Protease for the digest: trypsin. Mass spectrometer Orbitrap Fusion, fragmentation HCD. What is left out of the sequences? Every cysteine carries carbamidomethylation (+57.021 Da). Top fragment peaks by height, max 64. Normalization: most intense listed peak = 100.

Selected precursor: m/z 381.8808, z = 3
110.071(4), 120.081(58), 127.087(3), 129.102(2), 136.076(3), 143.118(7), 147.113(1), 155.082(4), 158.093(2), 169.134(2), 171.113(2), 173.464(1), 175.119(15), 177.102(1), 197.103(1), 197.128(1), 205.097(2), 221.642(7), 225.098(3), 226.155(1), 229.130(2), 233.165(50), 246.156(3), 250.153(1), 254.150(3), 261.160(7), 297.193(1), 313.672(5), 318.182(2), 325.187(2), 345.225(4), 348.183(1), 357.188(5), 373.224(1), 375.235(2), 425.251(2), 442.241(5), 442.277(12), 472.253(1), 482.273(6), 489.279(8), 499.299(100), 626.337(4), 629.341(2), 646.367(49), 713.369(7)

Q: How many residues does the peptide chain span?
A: Residues: 10.

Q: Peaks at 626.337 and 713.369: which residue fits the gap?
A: Subtraction gives 87.032, which matches the residue mass of serine (S) (87.032).

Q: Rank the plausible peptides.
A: FIGLSHNTVR 99%

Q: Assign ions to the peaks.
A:
m/z 110.07: imm(H)
m/z 120.08: imm(F)
m/z 143.12: int(IG-CO)
m/z 158.09: y1-NH3
m/z 171.11: int(IG)
m/z 175.12: y1
m/z 197.10: int(SH-CO)
m/z 225.10: int(SH)
m/z 233.17: a2
m/z 261.16: b2
m/z 313.67: y5 2+
m/z 318.18: b3
m/z 348.18: y6-H2O 2+
m/z 357.19: y6 2+
m/z 375.24: y3
m/z 442.24: y8 2+
m/z 472.25: y4-NH3
m/z 489.28: y4
m/z 626.34: y5
m/z 713.37: y6

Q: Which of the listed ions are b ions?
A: b2 and b3.